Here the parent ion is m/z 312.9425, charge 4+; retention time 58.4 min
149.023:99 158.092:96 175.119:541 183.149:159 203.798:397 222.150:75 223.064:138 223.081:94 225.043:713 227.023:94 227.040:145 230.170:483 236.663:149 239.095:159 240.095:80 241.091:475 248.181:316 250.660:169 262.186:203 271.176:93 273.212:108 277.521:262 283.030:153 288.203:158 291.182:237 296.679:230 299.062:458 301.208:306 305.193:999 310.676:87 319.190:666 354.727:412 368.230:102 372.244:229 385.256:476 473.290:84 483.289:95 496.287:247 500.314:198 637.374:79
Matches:
1) [TMT6plex]-GRGHVQPIR [99%]
Modifications: a TMT 6/10/11-plex tag on the N-terminus | Elemental formula: C51[13C]4H94N19[15N]O13 | Matched intensity: 35% | Cleavages seen: 6 of 8 | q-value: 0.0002 | Measured neutral mass: 1247.741 Da
Peak annotations: 158.092 -> y1-NH3 | 175.119 -> y1 | 222.150 -> b2^2+ | 230.170 -> whole tag | 250.660 -> b3^2+ | 271.176 -> y2-NH3 | 288.203 -> y2 | 310.676 -> b4-NH3^2+ | 319.190 -> b4^2+ | 368.230 -> y3-NH3 | 385.256 -> y3 | 483.289 -> b3-NH3 | 496.287 -> y4-NH3 | 500.314 -> b3 | 637.374 -> b4

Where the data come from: The sample was taken from Homo sapiens. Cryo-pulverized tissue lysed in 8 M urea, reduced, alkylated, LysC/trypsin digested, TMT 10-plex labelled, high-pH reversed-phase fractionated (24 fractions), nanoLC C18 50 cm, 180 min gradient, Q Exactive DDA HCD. The sample: material: lung tissue; clinical group: never-smoker lung adenocarcinoma without EGFR or ALK alteration; extract: tryptic peptides, high-pH reversed-phase fraction, global proteome; fraction: 9. The protease here was trypsin. Setup: Q Exactive, HCD.